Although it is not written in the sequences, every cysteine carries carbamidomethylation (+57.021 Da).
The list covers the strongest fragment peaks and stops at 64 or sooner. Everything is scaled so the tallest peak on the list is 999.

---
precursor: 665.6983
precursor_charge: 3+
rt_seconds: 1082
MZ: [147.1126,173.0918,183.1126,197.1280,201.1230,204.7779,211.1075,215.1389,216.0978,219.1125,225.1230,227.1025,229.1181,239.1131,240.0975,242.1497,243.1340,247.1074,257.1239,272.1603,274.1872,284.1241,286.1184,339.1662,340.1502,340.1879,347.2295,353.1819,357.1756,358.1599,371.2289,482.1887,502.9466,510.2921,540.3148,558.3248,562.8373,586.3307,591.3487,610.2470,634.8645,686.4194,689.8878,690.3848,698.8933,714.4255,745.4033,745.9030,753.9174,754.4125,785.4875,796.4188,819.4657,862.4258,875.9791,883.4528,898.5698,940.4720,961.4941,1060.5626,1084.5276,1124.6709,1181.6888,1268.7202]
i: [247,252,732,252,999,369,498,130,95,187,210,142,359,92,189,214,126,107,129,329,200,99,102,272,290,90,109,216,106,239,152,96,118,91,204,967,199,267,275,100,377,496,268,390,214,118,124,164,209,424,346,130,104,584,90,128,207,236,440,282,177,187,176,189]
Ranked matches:
* EVQLQESGPELVKPGASVK: 90%
* EVQLQQSGPELVKPGASVK isolated at M+1: 5%
More than one peptide fits the precursor and some of the fragments.
Error: +2.3 ppm
Share of listed intensity explained: 53%
Cleavages seen: 11 of 18
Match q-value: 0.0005
Observed mass: 1994.073 Da
Order not shown by the fragments: E1-V2, L4-E6, P9-E10, P14-G15, A16-V18
Assignments (first sequence): 147.1126 (y1), 558.3248 (y6), 686.4194 (y7), 785.4875 (y8), 898.5698 (y9), 1124.6709 (y11), 562.8373 (y11++), 1181.6888 (y12), 591.3487 (y12++), 1268.7202 (y13), 634.8645 (y13++), 229.1181 (b2), 357.1756 (b3), 796.4188 (b15++), 540.3148 (y6-H2O), 690.3848 (y14-H2O++), 754.4125 (y15-H2O++), 211.1075 (b2-H2O), 339.1662 (b3-H2O), 340.1502 (b3-NH3), 201.1230 (a2), 215.1389 (internal-EL-CO), 216.0978 (internal-GAS), 225.1230 (internal-EL-H2O), 227.1025 (internal-PE), 242.1497 (internal-QL), 243.1340 (internal-EL), 284.1241 (internal-GPE), 340.1879 (internal-PEL)

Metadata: Organism: Mus musculus. The digesting enzyme was trypsin. Mass spectrometer Q Exactive, fragmentation HCD.